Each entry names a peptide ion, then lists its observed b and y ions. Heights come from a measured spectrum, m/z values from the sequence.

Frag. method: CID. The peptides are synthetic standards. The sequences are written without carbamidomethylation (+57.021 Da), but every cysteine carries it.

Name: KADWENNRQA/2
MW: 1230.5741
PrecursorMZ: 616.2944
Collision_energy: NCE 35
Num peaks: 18
218.114 9 y(2)
315.166 43 b(3)
315.648 14 b(5)²⁺
374.215 18 y(3)
459.215 7 y(7)²⁺
488.258 30 y(4)
501.246 43 b(4)
507.741 30 b(8)²⁺
552.247 5 y(9)²⁺
571.771 93 b(9)²⁺
602.300 50 y(5)
731.343 41 y(6)
744.331 9 b(6)
858.374 7 b(7)
917.422 100 y(7)
1014.475 16 b(8)
1032.449 45 y(8)
1103.486 36 y(9)

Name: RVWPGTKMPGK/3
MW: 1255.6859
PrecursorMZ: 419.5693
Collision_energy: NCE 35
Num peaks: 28
147.113 17 y(1)
204.134 5 y(2)
221.632 7 b(3)²⁺
256.177 24 b(2)
270.158 2 b(4)²⁺
280.665 5 y(5)²⁺
298.669 5 b(5)²⁺
301.187 20 y(3)
331.189 5 y(6)²⁺
349.193 5 b(6)²⁺
359.699 5 y(7)²⁺
408.226 83 y(8)²⁺
413.240 100 b(7)²⁺
432.228 20 y(4)
442.256 51 b(3)
478.760 12 b(8)²⁺
501.265 10 y(9)²⁺
527.287 7 b(9)²⁺
539.309 5 b(4)
550.800 10 y(10)²⁺
555.797 39 b(10)²⁺
560.323 34 y(5)
596.330 12 b(5)
661.370 7 y(6)
697.378 10 b(6)
718.392 7 y(7)
815.444 2 y(8)
956.513 2 b(8)

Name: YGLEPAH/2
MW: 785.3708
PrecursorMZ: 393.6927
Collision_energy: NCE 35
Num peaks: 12
156.077 16 y(1)
221.092 72 b(2)
227.114 4 y(2)
283.650 22 y(5)²⁺
312.161 5 y(6)²⁺
324.167 100 y(3)
334.176 33 b(3)
453.209 62 y(4)
463.219 36 b(4)
566.293 91 y(5)
623.315 75 y(6)
631.309 7 b(6)

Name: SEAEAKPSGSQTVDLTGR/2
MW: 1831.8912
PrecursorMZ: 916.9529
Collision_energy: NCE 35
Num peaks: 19
417.162 1 b(4)
488.199 3 b(5)
560.783 3 y(11)²⁺
609.310 4 y(12)²⁺
616.294 2 b(6)
673.357 6 y(13)²⁺
708.876 9 y(14)²⁺
713.346 1 b(7)
773.397 1 y(15)²⁺
800.378 2 b(8)
808.916 6 y(16)²⁺
829.897 2 b(17)²⁺
889.474 3 y(8)
976.506 2 y(9)
1033.527 2 y(10)
1120.559 2 y(11)
1217.612 100 y(12)
1345.707 5 y(13)
1416.744 2 y(14)

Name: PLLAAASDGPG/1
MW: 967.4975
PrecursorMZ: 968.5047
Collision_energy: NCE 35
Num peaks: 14
324.228 5 b(3)
395.265 7 b(4)
432.173 1 y(5)
466.302 15 b(5)
503.210 6 y(6)
537.340 30 b(6)
574.247 10 y(7)
624.372 17 b(7)
645.284 7 y(8)
739.398 100 b(8)
758.368 9 y(9)
796.420 42 b(9)
871.452 2 y(10)
893.473 46 b(10)

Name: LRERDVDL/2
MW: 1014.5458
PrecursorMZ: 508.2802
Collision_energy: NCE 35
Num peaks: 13
247.129 2 y(2)
270.192 3 b(2)
278.172 3 b(4)²⁺
335.685 56 b(5)²⁺
385.219 4 b(6)²⁺
399.235 4 b(3)
442.733 100 b(7)²⁺
451.738 72 y(7)²⁺
617.325 3 y(5)
670.363 2 b(5)
746.368 3 y(6)
769.432 11 b(6)
884.458 2 b(7)